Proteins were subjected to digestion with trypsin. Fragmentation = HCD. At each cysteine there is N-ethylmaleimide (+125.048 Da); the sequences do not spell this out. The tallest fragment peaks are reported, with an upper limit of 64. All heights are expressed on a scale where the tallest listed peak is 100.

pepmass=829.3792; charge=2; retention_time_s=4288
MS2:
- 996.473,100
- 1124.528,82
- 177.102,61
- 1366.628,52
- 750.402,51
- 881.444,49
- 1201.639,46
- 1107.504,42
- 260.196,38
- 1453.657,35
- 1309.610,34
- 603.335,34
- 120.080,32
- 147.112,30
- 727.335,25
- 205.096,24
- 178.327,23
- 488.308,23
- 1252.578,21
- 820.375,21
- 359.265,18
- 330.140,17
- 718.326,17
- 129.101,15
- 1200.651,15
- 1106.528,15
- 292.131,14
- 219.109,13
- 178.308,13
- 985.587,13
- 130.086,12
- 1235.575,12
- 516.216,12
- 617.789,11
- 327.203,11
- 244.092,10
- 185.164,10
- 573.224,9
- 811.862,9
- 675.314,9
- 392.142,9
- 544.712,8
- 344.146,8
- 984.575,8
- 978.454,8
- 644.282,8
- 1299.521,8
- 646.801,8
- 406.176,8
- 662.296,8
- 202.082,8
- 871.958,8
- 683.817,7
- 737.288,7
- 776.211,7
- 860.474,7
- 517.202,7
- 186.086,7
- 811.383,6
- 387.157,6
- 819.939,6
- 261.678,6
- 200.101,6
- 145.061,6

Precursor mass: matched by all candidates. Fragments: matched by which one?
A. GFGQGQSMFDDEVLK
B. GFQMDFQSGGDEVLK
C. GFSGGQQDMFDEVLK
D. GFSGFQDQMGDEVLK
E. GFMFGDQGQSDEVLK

It is C, GFSGGQQDMFDEVLK. The counts of b and y ions that match are 11 for A, 9 for B, 19 for C, 13 for D and 9 for E.

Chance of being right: 99%
Peak labels: imm. F = 120.080; y1-H2O = 129.101; y1-NH3 = 130.086; int SG = 145.061; y1 = 147.112; a2 = 177.102; int GQ = 186.086; int SGG = 202.082; b2 = 205.096; int QD = 244.092; y2 = 260.196; b3 = 292.131; int SGGQ = 330.140; int DEV = 344.146; y3 = 359.265; int FDE = 392.142; b5 = 406.176; y4 = 488.308; b6-H2O = 516.216; b6-NH3 = 517.202; y5 = 603.335; y10-H2O++ = 617.789; b7-H2O = 644.282; y11-NH3++ = 646.801; b7 = 662.296; y12-NH3++ = 675.314; y12++ = 683.817; y13-H2O++ = 718.326; y13++ = 727.335; y6 = 750.402; p-H2O++ = 820.375; y7 = 881.444; y8-H2O = 978.454; y8 = 996.473; y9-H2O = 1106.528; y9-NH3 = 1107.504; y9 = 1124.528; y10-NH3 = 1235.575; y10 = 1252.578; y11 = 1309.610; y12 = 1366.628; y13 = 1453.657